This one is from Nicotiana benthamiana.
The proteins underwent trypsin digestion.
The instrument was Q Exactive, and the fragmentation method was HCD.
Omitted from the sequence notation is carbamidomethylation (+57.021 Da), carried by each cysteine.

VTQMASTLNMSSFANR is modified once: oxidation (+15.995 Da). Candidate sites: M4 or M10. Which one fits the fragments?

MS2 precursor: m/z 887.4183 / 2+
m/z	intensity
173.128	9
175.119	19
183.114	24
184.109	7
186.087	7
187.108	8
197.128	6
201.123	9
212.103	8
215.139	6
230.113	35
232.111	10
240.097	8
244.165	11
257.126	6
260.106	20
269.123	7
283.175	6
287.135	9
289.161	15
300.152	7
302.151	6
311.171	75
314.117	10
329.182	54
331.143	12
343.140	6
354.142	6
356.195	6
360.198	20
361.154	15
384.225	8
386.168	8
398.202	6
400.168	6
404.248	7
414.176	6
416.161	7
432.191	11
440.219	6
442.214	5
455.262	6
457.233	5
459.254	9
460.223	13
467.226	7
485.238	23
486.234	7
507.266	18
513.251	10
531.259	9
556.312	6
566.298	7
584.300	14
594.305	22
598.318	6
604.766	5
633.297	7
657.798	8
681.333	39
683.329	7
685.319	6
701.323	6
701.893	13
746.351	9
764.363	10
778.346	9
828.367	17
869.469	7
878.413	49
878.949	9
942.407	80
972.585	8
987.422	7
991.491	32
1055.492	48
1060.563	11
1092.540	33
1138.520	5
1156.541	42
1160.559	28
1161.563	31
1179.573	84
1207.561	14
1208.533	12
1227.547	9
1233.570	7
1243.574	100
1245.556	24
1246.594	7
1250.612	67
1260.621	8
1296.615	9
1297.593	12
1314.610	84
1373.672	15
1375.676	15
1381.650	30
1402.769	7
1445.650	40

The peptide is VTQMASTLNM[Oxidation]SSFANR, with the modification on M10. M10 accounts for y8 at 942.407, y11 at 1243.574 and y12 at 1314.610, which M4 cannot do.

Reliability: almost certain
Peak annotations: 173.128 = a2, 175.119 = y1, 183.114 = b2-18, 186.087 = int(AN), 197.128 = int(TL-18), 201.123 = b2, 212.103 = int(TQ-18), 215.139 = int(TL), 230.113 = int(TQ), 232.111 = int(QM-28), 260.106 = int(QM), 289.161 = y2, 311.171 = b3-18, 329.182 = b3, 331.143 = int(QMA), 360.198 = y3, 361.154 = int(TQM), 432.191 = int(TQMA), 442.214 = b4-18, 460.223 = b4, 507.266 = y4, 513.251 = b5-18, 531.259 = b5, 594.305 = y5, 681.333 = y6, 701.323 = b7-18, 764.363 = y7-64, 778.346 = y14-18(2+), 828.367 = y7, 878.413 = p-18(2+), 942.407 = y8, 991.491 = y9-64, 1055.492 = y9, 1092.540 = y10-64, 1138.520 = y10-18, 1156.541 = y10, 1179.573 = y11-64, 1243.574 = y11, 1250.612 = y12-64, 1297.593 = y12-17, 1314.610 = y12, 1381.650 = y13-64, 1445.650 = y13